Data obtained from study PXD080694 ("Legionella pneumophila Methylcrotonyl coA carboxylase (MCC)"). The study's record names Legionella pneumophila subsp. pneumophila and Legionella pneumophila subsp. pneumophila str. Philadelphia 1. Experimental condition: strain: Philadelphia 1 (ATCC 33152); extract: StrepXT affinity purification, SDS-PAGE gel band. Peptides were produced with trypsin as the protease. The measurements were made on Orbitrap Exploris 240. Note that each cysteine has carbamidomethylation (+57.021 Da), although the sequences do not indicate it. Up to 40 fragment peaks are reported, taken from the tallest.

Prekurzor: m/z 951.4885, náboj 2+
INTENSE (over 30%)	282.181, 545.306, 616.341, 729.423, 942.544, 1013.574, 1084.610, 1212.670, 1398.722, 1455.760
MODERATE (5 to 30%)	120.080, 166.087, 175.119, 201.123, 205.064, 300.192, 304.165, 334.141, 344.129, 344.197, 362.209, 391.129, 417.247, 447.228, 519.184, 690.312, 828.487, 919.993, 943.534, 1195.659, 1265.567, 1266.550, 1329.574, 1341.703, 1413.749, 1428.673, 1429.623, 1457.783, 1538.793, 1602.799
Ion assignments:
- y1+, 175.12
- b2+, 201.12
- int(M[+15.9949]G), 205.06
- b3-H2O+, 282.18
- b3+, 300.19
- y2+, 304.17
- int(SVM[+15.9949]), 334.14
- int(M[+15.9949]GGE), 391.13
- y3+, 417.25
- b4+, 447.23
- y4+, 545.31
- y5+, 616.34
- b7+, 690.31
- y6+, 729.42
- y7+, 828.49
- y8+, 942.54
- y9+, 1013.57
- y10+, 1084.61
- y11-NH3+, 1195.66
- y11+, 1212.67
- y12+, 1341.70
- y13+, 1398.72
- y14+, 1455.76
- y15-CH4SO+, 1538.79
- y15+, 1602.80
Plausible peptides:
1. ISVM[+15.9949]GGEQAANVLAQIT[+27.9949]R (0.90)
Chemical formula: C79H136N24O28S
Calculated monoisotopic mass: 1900.9677 Da
Precursor mass error: -2.7 ppm
Matched intensity: 79%
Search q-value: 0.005
Source protein: Propionyl CoA carboxylase beta subunit (lpg1827, Q5ZUH1)
Order not shown by the fragments: I1-S2